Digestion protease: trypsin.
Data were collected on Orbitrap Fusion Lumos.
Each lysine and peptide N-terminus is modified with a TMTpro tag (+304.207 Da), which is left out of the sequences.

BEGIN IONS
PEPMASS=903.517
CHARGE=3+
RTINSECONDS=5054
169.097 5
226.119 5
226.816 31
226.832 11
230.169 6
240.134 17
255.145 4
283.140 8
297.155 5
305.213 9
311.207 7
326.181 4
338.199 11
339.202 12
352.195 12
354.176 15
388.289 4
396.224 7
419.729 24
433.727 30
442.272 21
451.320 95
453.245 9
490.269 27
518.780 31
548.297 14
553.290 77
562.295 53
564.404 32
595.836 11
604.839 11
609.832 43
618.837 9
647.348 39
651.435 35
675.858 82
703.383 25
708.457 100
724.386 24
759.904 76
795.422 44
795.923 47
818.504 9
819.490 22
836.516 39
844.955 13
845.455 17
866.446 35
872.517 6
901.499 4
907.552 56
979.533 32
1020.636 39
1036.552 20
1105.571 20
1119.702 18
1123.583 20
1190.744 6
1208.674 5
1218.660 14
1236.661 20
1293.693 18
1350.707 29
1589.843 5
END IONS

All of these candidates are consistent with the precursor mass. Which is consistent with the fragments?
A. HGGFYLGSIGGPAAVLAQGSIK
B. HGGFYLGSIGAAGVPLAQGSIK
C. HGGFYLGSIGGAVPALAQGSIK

The peptide is HGGFYLGSIGGPAAVLAQGSIK (A).

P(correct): 99%
Identified fragments: internal-PA = 169.10 | internal-GPA = 226.12 | internal-PAA = 240.13 | internal-GGPA = 283.14 | internal-GPAA = 297.16 | cleaved tag = 305.21 | internal-PAAV = 339.20 | b4(2+) = 352.20 | b5(2+) = 433.73 | b1 = 442.27 | y1 = 451.32 | b6(2+) = 490.27 | b7(2+) = 518.78 | b8-H2O(2+) = 553.29 | b8(2+) = 562.30 | y2 = 564.40 | b9-H2O(2+) = 609.83 | b9(2+) = 618.84 | b10(2+) = 647.35 | y3 = 651.44 | b11(2+) = 675.86 | b4 = 703.38 | y4 = 708.46 | b12(2+) = 724.39 | b13(2+) = 759.90 | b14(2+) = 795.42 | b14(2+) 13C = 795.92 | y5-H2O = 818.50 | y5-NH3 = 819.49 | y5 = 836.52 | b15(2+) = 844.96 | b15(2+) 13C = 845.46 | b5 = 866.45 | b16(2+) = 901.50 | y6 = 907.55 | b6 = 979.53 | y7 = 1020.64 | b7 = 1036.55 | b8-H2O = 1105.57 | y8 = 1119.70 | b8 = 1123.58 | y9 = 1190.74 | a9 = 1208.67 | b9-H2O = 1218.66 | b9 = 1236.66 | b10 = 1293.69 | b11 = 1350.71 | b14 = 1589.84